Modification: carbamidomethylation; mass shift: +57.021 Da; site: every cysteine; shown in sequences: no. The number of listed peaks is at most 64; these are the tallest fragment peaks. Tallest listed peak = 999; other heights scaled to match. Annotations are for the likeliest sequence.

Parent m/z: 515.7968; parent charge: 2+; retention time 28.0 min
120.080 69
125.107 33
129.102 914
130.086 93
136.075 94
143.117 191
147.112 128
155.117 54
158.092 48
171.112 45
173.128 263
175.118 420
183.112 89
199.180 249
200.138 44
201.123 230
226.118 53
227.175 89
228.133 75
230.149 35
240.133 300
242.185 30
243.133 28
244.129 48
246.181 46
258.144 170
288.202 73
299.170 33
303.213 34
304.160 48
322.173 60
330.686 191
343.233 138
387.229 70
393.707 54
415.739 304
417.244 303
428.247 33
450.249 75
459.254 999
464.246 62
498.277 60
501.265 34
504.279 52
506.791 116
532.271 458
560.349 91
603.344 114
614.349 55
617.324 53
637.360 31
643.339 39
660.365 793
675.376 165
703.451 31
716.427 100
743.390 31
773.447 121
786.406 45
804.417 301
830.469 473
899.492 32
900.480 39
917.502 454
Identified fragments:
143.12  internal GI-CO
158.09  y1-NH3
171.11  internal GI
173.13  a2
175.12  y1
183.11  b2-H2O
201.12  b2
230.15  a3
240.13  b3-H2O
242.19  internal IK
243.13  internal IE
244.13  internal KD
258.14  b3
304.16  y2
322.17  y5-NH3++
330.69  y5++
387.23  y6++
415.74  y7++
417.24  y3
450.25  y8-H2O++
459.25  y8++
506.79  p-H2O++
532.27  y4
614.35  b6
643.34  y5-NH3
660.37  y5
773.45  y6
830.47  y7
899.49  y8-H2O
900.48  y8-NH3
917.50  y8
Suggested sequence: LSGIKDIER - 99%
Theoretical neutral mass: 1029.5819 Da; Matched intensity: 65%; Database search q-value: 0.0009; Source protein: Probable butyrate kinase (buk, H9UAE2); Taxon: Fervidobacterium pennivorans; Neutral mass: 1029.579 Da; Residues whose order the peaks leave open: none
Likely co-fragmented peptide: ADKLVSELR/2 at m/z 515.80, with y2 288.20, b4 428.25, y4 504.28, y5 603.34, y6 716.43, b7 743.39

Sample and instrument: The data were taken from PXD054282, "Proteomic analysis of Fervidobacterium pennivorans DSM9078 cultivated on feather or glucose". The sample is from Fervidobacterium pennivorans DSM 9078. The digest was prepared with trypsin. Instrument = Orbitrap Exploris 480.